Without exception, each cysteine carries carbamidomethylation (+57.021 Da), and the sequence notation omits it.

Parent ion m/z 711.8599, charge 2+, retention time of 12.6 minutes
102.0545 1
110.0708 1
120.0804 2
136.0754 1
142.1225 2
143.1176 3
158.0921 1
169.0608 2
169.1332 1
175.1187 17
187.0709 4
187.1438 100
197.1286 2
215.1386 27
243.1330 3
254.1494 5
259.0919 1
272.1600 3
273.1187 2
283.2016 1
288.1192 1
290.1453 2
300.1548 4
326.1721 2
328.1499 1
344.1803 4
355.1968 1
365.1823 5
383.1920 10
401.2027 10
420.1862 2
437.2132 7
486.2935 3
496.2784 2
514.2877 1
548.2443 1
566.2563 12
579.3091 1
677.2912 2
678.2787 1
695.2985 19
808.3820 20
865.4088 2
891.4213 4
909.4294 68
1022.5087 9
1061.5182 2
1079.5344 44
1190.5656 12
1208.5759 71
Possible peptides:
#1 TIEGITLEEFDR, 0.99
Mods: none; Theoretical neutral mass: 1421.7038 Da; Error: +1.0 ppm; Observed mass: 1421.705 Da
Fragment assignments: imm(E) (102.0545), imm(F) (120.0804), y1-NH3 (158.0921), int(EG-H2O) (169.0608), y1 (175.1187), int(EG) (187.0709), a2 (187.1438), b2-H2O (197.1286), b2 (215.1386), int(IE) (243.1330), int(GIT-H2O) (254.1494), int(EE) (259.0919), int(GIT) (272.1600), y2-NH3 (273.1187), y2 (290.1453), int(IEG) (300.1548), b3-H2O (326.1721), b3 (344.1803), b4-H2O (383.1920), b4 (401.2027), y3-NH3 (420.1862), y3 (437.2132), a5 (486.2935), b5-H2O (496.2784), b5 (514.2877), y4-H2O (548.2443), y4 (566.2563), y5-H2O (677.2912), y5 (695.2985), y6 (808.3820), y7-H2O (891.4213), y7 (909.4294), y8 (1022.5087), y9-H2O (1061.5182), y9 (1079.5344), y10-H2O (1190.5656), y10 (1208.5759)

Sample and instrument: The protease here was trypsin. The mass spectrometer used for acquisition was Orbitrap Fusion Lumos.